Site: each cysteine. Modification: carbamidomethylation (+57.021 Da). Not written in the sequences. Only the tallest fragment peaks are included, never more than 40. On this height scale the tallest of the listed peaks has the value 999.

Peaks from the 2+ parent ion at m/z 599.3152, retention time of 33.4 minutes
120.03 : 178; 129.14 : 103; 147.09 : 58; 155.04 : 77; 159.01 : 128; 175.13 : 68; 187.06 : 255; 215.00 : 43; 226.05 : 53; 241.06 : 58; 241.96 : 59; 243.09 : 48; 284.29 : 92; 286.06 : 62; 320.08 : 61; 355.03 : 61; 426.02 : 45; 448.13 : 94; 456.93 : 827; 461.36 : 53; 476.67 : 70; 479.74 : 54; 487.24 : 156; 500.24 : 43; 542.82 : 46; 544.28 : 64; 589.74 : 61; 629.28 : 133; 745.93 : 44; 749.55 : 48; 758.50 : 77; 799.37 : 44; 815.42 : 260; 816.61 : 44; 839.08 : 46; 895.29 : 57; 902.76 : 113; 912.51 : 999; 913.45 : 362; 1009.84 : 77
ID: DAVPGEAALQAR (high)
Mods: none
Formula: C50H84N16O18
Calculated monoisotopic mass: 1196.6149 Da
Bond coverage: 7 of 11
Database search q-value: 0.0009
Protein match: Junctional sarcoplasmic reticulum protein 1 (JSRP1, Q96MG2)
Species: Homo sapiens
Measured neutral mass: 1196.616 Da
Annotated peaks:
120.03 : 178 ?; 129.14 : 103 ?; 147.09 : 58 ?; 155.04 : 77 ?; 159.01 : 128 a2; 175.13 : 68 y1; 187.06 : 255 b2; 215.00 : 43 ?; 226.05 : 53 ?; 241.06 : 58 ?; 241.96 : 59 ?; 243.09 : 48 ?; 284.29 : 92 ?; 286.06 : 62 b3; 320.08 : 61 ?; 355.03 : 61 ?; 426.02 : 45 ?; 448.13 : 94 ?; 456.93 : 827 y9²⁺; 461.36 : 53 ?; 476.67 : 70 ?; 479.74 : 54 ?; 487.24 : 156 y4; 500.24 : 43 ?; 542.82 : 46 ?; 544.28 : 64 ?; 589.74 : 61 ?; 629.28 : 133 y6; 745.93 : 44 ?; 749.55 : 48 ?; 758.50 : 77 y7; 799.37 : 44 ?; 815.42 : 260 y8; 816.61 : 44 y8+i; 839.08 : 46 ?; 895.29 : 57 ?; 902.76 : 113 ?; 912.51 : 999 y9; 913.45 : 362 y9+i; 1009.84 : 77 ?

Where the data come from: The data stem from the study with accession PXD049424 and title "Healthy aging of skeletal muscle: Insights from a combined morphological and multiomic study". This one is from Homo sapiens. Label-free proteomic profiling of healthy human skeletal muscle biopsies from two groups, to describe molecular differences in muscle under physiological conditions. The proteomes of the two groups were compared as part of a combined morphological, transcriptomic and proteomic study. Experimental condition: material: skeletal muscle biopsy; clinical group: healthy (no neuromuscular disorder); extract: whole tissue protein lysate, tryptic digest. The digest was prepared with trypsin. The fragmentation method was HCD, and the measurements were made on Orbitrap Fusion Lumos. MS2 resolution: low (0.5 m/z tolerance).